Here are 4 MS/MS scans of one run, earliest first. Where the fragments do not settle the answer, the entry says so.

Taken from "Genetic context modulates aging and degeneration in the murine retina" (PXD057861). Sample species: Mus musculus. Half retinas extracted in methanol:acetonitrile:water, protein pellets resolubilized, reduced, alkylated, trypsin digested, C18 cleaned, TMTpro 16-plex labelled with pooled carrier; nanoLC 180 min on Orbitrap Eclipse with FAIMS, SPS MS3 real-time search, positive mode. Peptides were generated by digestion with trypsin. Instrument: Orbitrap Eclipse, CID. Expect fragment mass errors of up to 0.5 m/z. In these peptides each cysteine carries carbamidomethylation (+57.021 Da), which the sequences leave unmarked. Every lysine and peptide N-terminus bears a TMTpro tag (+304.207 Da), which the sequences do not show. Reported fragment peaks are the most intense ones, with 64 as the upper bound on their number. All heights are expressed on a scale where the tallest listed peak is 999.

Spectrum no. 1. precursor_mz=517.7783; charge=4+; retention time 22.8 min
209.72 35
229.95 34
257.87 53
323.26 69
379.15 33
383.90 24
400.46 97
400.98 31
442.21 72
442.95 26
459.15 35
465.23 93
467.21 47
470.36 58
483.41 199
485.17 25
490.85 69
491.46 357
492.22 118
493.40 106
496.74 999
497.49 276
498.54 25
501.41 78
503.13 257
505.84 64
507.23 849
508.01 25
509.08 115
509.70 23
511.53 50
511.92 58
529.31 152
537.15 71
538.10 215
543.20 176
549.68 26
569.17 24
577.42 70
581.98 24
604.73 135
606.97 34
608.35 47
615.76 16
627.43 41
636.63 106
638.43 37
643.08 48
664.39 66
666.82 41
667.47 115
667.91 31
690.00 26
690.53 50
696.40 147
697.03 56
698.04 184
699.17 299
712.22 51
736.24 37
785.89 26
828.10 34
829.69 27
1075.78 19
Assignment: not identified

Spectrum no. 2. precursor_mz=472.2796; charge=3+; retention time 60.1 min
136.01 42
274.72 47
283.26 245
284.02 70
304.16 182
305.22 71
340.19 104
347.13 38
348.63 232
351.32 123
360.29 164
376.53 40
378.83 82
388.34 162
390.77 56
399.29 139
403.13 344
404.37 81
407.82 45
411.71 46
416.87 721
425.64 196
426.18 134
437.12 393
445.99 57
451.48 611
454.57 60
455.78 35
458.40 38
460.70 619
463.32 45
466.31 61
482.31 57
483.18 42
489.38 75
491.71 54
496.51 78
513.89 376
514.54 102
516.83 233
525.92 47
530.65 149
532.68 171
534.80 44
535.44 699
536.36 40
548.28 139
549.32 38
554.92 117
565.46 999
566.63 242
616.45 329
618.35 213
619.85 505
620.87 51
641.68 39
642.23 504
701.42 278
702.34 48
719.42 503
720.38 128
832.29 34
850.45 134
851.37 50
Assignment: ALETMNK (strong, 90%)
Intensity explained: 43% | Residues the ladder does not order: A1-L2
Fragment ions:
283.26: y2++
351.32: b4-H2O++
360.29: b4++
399.29: y4++
416.87: b5-H2O++
425.64: b5++
451.48: y1
489.38: b2
548.28: y2-NH3
549.32: y2-NH3 isotope
565.46: y2
566.63: y2 isotope
618.35: b3
701.42: b4-H2O
702.34: b4-H2O isotope
719.42: b4
720.38: b4 isotope
850.45: b5
851.37: b5 isotope

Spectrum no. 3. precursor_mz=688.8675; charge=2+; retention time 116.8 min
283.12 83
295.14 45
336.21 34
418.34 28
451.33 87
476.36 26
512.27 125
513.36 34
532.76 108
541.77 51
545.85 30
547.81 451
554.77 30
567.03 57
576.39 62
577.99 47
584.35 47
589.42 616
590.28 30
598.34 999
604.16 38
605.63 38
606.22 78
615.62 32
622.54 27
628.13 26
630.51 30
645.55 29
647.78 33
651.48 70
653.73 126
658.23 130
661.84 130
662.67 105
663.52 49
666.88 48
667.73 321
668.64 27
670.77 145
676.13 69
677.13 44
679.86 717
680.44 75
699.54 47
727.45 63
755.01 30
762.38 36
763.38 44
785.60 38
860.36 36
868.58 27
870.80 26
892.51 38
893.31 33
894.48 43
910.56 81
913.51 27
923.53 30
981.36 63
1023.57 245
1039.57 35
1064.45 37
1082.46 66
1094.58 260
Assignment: unassigned

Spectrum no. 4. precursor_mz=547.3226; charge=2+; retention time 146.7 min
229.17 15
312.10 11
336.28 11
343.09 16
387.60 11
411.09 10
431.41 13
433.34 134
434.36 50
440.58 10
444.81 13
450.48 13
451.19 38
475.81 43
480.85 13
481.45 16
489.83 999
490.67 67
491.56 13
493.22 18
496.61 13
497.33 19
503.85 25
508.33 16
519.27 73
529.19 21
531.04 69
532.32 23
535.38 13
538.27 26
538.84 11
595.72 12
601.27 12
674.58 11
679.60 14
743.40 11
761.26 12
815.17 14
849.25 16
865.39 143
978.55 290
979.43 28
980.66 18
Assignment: no confident match